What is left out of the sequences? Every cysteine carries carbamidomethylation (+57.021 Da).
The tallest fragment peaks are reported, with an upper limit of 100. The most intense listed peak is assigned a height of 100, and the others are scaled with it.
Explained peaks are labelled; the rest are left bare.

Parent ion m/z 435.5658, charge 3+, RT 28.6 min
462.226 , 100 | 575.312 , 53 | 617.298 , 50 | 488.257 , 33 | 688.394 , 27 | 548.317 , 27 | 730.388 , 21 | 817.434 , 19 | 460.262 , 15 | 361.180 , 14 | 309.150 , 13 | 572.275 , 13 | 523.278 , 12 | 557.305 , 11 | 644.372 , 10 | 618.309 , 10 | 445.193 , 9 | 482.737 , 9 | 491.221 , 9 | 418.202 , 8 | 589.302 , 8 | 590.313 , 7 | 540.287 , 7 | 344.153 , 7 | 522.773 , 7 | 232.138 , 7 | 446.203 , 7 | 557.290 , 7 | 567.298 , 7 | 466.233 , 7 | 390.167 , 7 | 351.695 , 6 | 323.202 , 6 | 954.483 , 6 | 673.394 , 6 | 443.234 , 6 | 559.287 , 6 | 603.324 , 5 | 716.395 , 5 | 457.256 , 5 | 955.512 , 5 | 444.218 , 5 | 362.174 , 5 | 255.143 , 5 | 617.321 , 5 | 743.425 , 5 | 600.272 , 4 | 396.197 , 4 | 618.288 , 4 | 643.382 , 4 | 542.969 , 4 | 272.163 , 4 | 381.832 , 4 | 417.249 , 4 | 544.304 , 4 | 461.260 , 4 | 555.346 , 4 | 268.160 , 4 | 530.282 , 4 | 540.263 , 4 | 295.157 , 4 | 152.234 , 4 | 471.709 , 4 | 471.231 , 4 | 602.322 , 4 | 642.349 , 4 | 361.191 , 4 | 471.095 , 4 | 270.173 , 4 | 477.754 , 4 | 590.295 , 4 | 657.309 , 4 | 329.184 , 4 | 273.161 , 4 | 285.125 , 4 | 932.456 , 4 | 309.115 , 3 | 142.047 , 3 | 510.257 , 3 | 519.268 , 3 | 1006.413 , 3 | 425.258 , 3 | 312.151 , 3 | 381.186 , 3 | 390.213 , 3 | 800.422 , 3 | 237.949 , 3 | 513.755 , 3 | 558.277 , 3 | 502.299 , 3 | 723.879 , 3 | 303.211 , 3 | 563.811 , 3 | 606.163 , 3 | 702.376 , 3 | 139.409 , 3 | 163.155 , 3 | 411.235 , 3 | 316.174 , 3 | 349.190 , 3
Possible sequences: unidentified

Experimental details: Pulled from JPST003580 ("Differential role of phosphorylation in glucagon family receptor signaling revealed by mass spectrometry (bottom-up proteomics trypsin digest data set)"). Species of origin: Homo sapiens. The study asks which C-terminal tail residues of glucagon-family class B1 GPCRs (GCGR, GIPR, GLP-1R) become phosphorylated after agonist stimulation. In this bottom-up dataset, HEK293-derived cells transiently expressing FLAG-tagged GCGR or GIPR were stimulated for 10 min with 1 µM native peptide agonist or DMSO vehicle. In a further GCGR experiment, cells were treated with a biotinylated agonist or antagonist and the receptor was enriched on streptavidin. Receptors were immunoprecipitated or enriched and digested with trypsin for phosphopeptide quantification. FreeStyle 293-F lysates; anti-FLAG (or streptavidin) enrichment on AssayMap Bravo; reduction, alkylation, trypsin/Lys-C digest; nanoElute C18 80 min gradient on timsTOF Pro, DDA-PASEF and DIA-PASEF; Mascot search and Skyline quantification. Sample details: strain: FreeStyle 293-F; material: cells; treatment: vehicle (DMSO); time: 10 min. Enzyme used for proteolysis: trypsin.